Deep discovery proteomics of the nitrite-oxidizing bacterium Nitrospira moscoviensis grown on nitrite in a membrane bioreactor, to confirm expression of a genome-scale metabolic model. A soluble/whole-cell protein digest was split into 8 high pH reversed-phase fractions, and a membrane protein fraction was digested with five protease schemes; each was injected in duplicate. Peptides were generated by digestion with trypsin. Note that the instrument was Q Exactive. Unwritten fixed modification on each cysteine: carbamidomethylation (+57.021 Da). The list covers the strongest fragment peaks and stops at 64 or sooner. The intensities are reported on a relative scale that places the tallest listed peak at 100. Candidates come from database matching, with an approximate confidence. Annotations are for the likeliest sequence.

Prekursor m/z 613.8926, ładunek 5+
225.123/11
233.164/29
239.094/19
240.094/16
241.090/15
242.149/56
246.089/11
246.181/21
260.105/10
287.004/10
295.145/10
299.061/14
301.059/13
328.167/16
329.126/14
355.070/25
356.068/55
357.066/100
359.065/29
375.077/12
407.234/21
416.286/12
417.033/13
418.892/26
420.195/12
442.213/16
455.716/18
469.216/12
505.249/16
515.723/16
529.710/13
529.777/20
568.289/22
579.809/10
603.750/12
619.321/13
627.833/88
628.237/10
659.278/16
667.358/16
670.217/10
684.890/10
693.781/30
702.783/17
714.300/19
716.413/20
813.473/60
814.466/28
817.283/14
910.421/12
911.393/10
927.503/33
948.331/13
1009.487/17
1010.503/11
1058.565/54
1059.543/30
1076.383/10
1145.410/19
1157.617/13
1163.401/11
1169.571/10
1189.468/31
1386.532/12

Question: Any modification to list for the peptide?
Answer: The answer is no.

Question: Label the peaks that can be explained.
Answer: 627.83 (y11++); 813.47 (y7); 242.15 (b2); 1058.57 (y9); 927.50 (y8); 1189.47 (b9); 693.78 (b11-H2O++); 418.89 (y11+++); 568.29 (internal PHYAV); 407.23 (y7++); 246.18 (y2); 716.41 (y6); 529.78 (y9++); 702.78 (b11++); 659.28 (b10++); 667.36 (internal PHYAVV); 442.21 (internal PVMN); 328.17 (internal PVM); 619.32 (y11-NH3++); 1157.62 (y10); 1386.53 (b11-H2O); 469.22 (internal PHYA); 416.29 (y4); 225.12 (b2-NH3); 246.09 (internal MN); 260.11 (internal MQ); 628.24 (b5-NH3); 295.15 (internal FF)

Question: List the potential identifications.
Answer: LQCDQHEFMQSFFLPVMNPHYAVVK
P(correct): 99%

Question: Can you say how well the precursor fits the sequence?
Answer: From the calculated m/z, 613.8952, an error of -4.3 ppm follows.